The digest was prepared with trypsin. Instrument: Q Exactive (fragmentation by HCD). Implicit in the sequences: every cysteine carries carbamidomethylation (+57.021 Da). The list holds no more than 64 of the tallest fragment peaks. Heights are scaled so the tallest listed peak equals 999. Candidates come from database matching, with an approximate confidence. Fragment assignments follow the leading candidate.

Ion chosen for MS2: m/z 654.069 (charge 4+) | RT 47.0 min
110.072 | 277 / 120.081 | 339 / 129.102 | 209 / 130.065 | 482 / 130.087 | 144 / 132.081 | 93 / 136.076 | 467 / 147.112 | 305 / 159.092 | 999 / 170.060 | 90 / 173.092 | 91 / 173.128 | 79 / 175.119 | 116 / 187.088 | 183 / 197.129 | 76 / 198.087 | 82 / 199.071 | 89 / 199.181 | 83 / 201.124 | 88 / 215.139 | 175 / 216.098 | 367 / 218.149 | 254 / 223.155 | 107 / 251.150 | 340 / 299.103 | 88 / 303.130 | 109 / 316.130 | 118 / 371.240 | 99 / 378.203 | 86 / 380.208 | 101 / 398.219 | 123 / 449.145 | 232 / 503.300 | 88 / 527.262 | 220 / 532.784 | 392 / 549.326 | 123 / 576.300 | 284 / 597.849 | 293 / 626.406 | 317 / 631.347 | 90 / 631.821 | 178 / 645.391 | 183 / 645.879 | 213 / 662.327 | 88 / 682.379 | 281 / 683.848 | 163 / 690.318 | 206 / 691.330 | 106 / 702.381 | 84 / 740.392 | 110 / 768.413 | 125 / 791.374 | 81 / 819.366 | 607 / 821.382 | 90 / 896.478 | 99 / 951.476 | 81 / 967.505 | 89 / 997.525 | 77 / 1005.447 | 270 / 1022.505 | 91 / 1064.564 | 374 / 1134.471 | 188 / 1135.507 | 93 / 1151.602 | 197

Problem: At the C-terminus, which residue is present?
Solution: Lysine, K.

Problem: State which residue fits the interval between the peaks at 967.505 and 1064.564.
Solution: The interval measures 97.059 and matches proline (P), residue mass 97.053.

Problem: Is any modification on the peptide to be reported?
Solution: None.

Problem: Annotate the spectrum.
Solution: 147.112 y1 +K, 218.149 y2 +A, 503.300 y4 +WV, 631.347 y5 +Q, 768.413 y6 +H, 896.478 y8 +GA, 967.505 y9 +A, 1064.564 y10 +P, 532.784 y10^2+, 1151.602 y11 +S, 576.300 y11^2+, 683.848 y13^2+ +SQ, 740.392 y14^2+ +L, 251.150 b2 +HL, 398.219 b3 +F, 527.262 b4 +E, 690.318 b5 +Y, 819.366 b6 +E, 1005.447 b7 +W, 1134.471 b8 +E, 129.102 y1-H2O, 130.087 y1-NH3, 201.124 y2-NH3, 631.821 y12-NH3^2+, 380.208 b3-H2O, 223.155 a2, 662.327 a5, 791.374 a6, 198.087 internal SQ-H2O, 216.098 internal SQ, 303.130 internal SQS, 316.130 internal EW, 110.072 immonium H, 120.081 immonium F, 136.076 immonium Y, 159.092 immonium W

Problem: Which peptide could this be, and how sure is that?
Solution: HLFEYEWELSQSPAGAHQWVAK [0.99]

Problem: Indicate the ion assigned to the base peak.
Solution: The m/z 159.092 peak is immonium W, meaning the immonium ion of tryptophan.